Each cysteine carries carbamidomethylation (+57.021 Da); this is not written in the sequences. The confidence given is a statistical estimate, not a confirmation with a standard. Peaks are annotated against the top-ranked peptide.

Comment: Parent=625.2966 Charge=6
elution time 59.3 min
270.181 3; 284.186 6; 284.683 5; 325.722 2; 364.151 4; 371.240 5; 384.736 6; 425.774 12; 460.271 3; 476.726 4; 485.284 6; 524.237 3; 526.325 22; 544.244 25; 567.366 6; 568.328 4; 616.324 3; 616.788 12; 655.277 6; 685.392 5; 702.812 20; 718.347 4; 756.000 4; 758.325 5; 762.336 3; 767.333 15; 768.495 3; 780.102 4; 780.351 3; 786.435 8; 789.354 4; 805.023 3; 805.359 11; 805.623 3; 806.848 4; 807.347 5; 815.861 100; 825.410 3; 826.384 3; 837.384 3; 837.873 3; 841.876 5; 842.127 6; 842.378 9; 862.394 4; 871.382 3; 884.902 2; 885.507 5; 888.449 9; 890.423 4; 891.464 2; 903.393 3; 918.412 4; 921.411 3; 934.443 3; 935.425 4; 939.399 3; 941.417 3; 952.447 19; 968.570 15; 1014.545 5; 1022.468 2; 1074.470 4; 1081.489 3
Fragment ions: 524.237 is y4 | 655.277 is y5 +M | 952.447 is y8 +PSI | 476.726 is y8(2+) | 1081.489 is y9 +E | 903.393 is y23(3+) | 270.181 is b3 +VLG | 837.384 is y7-H2O | 888.449 is y8-CH4SO | 934.443 is y8-H2O | 935.425 is y8-NH3
Interpretation: VLGLFTASHLSYDHDRLSEGENSHEPSIMEM(+15.99)TK
Conf.: uncertain
Alternatives: VLGLFTASHLSYDHDRLSEGENSHEPSIM(+15.99)EMTK (outside chance)

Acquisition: The sample derives from Ectocarpus siliculosus. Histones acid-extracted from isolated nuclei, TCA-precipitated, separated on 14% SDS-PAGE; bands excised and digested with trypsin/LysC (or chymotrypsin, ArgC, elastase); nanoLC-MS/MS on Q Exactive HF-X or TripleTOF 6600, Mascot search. Sample details: strain: Ec32; material: histones from isolated nuclei; extract: acid-extracted histones, SDS-PAGE gel band, protease digest. The protease used was trypsin. Spectra were acquired by HCD fragmentation; the instrument was Q Exactive HF-X.